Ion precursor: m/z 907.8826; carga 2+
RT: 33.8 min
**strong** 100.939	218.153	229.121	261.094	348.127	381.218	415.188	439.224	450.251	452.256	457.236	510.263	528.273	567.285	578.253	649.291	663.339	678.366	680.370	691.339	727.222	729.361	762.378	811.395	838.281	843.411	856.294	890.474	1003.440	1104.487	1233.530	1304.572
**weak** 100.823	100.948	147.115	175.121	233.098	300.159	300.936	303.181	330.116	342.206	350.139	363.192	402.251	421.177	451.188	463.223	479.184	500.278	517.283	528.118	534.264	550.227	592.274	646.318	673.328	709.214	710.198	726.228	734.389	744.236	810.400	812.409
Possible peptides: {"MESYAETC[+57.0215]NPDDVQR": 0.99}
Elemental formula: C72H111N21O30S2 | Calculated mass: 1813.7247 Da | Intensity explained: 19% | Bonds covered: 12 of 14 | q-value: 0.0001 | Source protein: 6-phospho-beta-glucosidase (RAK27_12910, A0AAW9K7Z4) | Position in protein: 251-265 | Protein's organism: Carnobacterium maltaromaticum | Neutral mass: 1813.751 Da
Fragment assignments: y1 at 175.121; a2 at 233.098; b2 at 261.094; y2 at 303.181; b3-18 at 330.116; b3 at 348.127; y3 at 402.251; y4 at 517.283; y6 at 729.361; y7 at 843.411; y8 at 1003.440; y9 at 1104.487; y10 at 1233.530; y11 at 1304.572

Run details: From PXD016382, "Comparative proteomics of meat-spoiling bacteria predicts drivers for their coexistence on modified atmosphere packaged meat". Sample conditions: material: bacterial cells; medium: meat simulation medium; time: exponential growth phase. Digestion was done with trypsin. Note that the data were acquired on Q Exactive HF-X with HCD fragmentation.